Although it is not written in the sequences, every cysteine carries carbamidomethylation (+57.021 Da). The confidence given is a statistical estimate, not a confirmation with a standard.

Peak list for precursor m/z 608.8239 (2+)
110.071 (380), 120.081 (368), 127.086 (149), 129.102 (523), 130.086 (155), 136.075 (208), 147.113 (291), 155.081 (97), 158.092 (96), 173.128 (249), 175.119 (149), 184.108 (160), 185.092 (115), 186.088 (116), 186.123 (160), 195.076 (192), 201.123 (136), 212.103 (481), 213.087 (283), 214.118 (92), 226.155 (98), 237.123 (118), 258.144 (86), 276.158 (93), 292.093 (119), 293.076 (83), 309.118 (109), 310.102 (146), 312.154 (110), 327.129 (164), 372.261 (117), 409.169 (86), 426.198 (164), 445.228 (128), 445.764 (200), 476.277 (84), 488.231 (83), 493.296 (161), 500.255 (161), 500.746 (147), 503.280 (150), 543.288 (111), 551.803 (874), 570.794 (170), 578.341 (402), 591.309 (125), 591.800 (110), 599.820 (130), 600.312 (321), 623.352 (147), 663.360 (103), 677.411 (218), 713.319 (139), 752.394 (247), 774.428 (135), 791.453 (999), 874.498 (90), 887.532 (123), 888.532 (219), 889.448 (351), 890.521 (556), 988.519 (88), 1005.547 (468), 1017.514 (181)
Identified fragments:
immonium F 120.081
y1-H2O 129.102
y1-NH3 130.086
y1 147.113
a2 184.108
internal PD-CO 185.092
internal VN-CO 186.123
b2-NH3 195.076
b2 212.103
internal PD 213.087
internal VN 214.118
b3-H2O 309.118
b3-NH3 310.102
internal PDV 312.154
b3 327.129
b4-NH3 409.169
b4 426.198
y7++ 445.764
y8++ 503.280
y9-NH3++ 543.288
y9++ 551.803
y4 578.341
parent-H2O++ 599.820
parent-NH3++ 600.312
y5 677.411
y6-NH3 774.428
y6 791.453
y7 890.521
y8-NH3 988.519
y8 1005.547
Peptide call: NPDVNVFQRK
Confidence: 99%
Theoretical neutral mass: 1215.6360 Da
Error: -2.3 ppm
Termini: one end was not made by the enzyme

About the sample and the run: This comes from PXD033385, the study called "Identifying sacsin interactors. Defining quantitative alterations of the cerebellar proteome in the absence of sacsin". Species in the dataset: Homo sapiens and Mus musculus. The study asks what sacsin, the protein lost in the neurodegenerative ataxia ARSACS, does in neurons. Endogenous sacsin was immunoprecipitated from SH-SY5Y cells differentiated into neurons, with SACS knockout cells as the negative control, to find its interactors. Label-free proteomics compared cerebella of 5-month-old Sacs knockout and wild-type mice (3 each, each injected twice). Sample conditions: strain: C57BL/6; material: cerebellum; genotype: Sacs knockout; extract: whole tissue lysate (8 M urea); method: Orbitrap Exploris 480. The protein sample was treated with trypsin for digestion. The spectra were recorded with HCD fragmentation.